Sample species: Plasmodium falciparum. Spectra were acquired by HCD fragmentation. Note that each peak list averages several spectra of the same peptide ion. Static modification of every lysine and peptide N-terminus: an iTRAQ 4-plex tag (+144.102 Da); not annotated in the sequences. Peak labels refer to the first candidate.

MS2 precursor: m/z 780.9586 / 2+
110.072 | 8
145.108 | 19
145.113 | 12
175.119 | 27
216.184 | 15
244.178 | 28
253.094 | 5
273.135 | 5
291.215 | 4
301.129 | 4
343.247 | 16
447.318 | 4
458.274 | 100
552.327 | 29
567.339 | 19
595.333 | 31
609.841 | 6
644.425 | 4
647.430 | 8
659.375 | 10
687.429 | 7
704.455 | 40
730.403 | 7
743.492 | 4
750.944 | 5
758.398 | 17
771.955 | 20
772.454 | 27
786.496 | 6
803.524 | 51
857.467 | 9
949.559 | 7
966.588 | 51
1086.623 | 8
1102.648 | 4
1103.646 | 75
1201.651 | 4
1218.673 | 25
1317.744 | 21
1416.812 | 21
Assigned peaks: y1 (175.119) | y2 (447.318) | y4 (647.430) | y5 (704.455) | y6 (803.524) | y7 (966.588) | y8 (1103.646) | y8++ (552.327) | y9 (1218.673) | y9++ (609.841) | y10 (1317.744) | y10++ (659.375) | b1 (244.178) | b2 (343.247) | b3 (458.274) | b4 (595.333) | b5 (758.398) | b6 (857.467) | y5-NH3 (687.429) | y6-NH3 (786.496) | y7-NH3 (949.559) | y8-NH3 (1086.623) | y9-NH3 (1201.651) | a1 (216.184) | a4 (567.339) | a5 (730.403) | p-H2O++ (771.955) | p-NH3++ (772.454) | internal DH (253.094) | internal HY-CO (273.135) | internal HY (301.129) | immonium H (110.072) | whole tag (145.108)
Peptide: VVDHYVGSLKR (prob. 0.99)
Mods: only the fixed ones
Intensity explained: 93%
Backbone bonds with an ion: 9 of 10